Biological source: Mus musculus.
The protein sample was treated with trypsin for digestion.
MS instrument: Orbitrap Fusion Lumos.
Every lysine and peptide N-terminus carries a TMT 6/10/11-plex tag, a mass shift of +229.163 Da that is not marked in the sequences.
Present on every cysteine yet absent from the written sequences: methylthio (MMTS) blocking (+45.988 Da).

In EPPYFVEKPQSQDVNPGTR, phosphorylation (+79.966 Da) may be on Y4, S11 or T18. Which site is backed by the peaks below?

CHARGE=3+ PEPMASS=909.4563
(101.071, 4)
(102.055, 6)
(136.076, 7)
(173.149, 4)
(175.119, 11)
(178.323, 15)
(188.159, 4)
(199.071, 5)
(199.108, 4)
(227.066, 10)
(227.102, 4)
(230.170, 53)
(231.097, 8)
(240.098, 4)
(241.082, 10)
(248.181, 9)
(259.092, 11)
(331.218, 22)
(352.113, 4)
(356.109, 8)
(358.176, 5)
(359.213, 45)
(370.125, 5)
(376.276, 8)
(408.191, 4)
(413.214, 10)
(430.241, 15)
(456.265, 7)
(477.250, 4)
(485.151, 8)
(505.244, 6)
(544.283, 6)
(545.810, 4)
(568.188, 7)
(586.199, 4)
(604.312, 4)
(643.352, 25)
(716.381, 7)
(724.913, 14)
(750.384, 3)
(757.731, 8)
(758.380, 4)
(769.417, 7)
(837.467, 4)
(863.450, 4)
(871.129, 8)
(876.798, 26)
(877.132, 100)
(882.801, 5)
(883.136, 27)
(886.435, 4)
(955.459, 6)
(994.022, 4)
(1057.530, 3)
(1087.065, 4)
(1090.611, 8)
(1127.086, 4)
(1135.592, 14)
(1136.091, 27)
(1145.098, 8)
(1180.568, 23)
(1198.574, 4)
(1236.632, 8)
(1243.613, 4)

The answer is S11, corresponding to EPPYFVEKPQS[+79.9663]QDVNPGTR. Putting the modification on S11 matches b4 at 716.381, b8^2 at 724.913 and b10^2 at 837.467; putting it on Y4 does not. When tested against y4 at 430.241, y5 at 544.283 and y6 at 643.352, the placement at S11 holds and the placement at T18 does not.

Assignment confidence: firm, 99%
Labelled peaks: 101.071 -> imm(Q) | 102.055 -> imm(E) | 136.076 -> imm(Y) | 175.119 -> y1 | 230.170 -> cleaved tag | 331.218 -> a1 | 358.176 -> int PPY | 359.213 -> b1 | 408.191 -> int PYF | 413.214 -> y4-17 | 430.241 -> y4 | 456.265 -> b2 | 505.244 -> int PPYF | 544.283 -> y5 | 604.312 -> int PPYFV | 643.352 -> y6 | 716.381 -> b4 | 724.913 -> b8^2 | 758.380 -> y7 | 769.417 -> y12-98^2 | 837.467 -> b10^2 | 863.450 -> b5 | 876.798 -> precursor-98^3 | 886.435 -> y8 | 955.459 -> y9-98 | 1087.065 -> y17-98^2 | 1135.592 -> y18-98^2 | 1136.091 -> y18-98^2 M+1 | 1180.568 -> y11-98